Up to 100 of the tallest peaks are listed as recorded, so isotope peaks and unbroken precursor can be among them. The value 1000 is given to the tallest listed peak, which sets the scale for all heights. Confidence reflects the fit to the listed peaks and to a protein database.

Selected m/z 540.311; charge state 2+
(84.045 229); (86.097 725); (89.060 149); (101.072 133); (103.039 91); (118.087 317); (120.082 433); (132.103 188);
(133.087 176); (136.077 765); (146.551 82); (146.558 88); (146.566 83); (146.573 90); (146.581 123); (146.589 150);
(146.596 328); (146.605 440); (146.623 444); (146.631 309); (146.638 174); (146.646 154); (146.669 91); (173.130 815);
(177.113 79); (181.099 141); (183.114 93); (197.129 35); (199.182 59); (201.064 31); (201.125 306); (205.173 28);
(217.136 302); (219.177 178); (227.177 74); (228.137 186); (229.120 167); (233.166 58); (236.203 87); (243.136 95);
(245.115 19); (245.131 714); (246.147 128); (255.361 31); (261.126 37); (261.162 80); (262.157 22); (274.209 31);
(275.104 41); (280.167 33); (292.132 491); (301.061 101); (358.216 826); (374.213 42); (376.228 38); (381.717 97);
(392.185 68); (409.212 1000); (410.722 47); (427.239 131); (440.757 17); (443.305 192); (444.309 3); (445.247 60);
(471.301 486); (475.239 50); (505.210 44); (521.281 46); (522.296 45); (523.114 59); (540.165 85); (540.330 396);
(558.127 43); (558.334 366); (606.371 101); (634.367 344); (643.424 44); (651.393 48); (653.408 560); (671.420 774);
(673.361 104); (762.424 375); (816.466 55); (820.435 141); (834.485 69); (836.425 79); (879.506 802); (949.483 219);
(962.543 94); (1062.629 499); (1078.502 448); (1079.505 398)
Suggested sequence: SLPFLIYQV (prob. 99%)
Mods: none; Calculated monoisotopic mass: 1078.6063 Da; Intensity explained: 63%; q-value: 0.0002; Organism: Homo sapiens; Precursor neutral mass: 1078.607 Da; Stretches of unproven order: S1-L2, P3-F4
Ions assigned: 118.087 [y1 +V], 246.147 [y2 +Q], 409.212 [y3 +Y], 522.296 [y4 +I], 879.506 [y7 +PFL], 201.125 [b2 +SL], 445.247 [b4 +PF], 558.334 [b5 +L], 671.420 [b6 +I], 834.485 [b7 +Y], 962.543 [b8 +Q], 228.137 [y2-H2O], 229.120 [y2-NH3], 392.185 [y3-NH3], 183.114 [b2-H2O], 280.167 [b3-H2O], 427.239 [b4-H2O], 653.408 [b6-H2O], 816.466 [b7-H2O], 173.130 [a2], 643.424 [a6], 199.182 [internal LI-CO], 217.136 [internal PF-CO], 227.177 [internal LI], 233.166 [internal FL-CO], 245.131 [internal PF], 261.162 [internal FL], 292.132 [internal YQ], 358.216 [internal LPF], 471.301 [internal LPFL], 634.367 [internal PFLIY], 762.424 [internal PFLIYQ], 84.045 [Q-NH3 immonium], 86.097 [L/I immonium], 101.072 [Q immonium], 120.082 [F immonium], 136.077 [Y immonium]

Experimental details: Origin (species): Homo sapiens. Conditions of this sample: run type: fraction series; strain: SK-N-MC expressing HLA-A*02:01; material: cells; health: Ewing sarcoma; treatment: untreated; extract: HLA class I peptides (bb7.2 immunoprecipitation); fraction: 4. The experiment did not involve protease digestion of the sample. Mass spectrometer used: Orbitrap Fusion.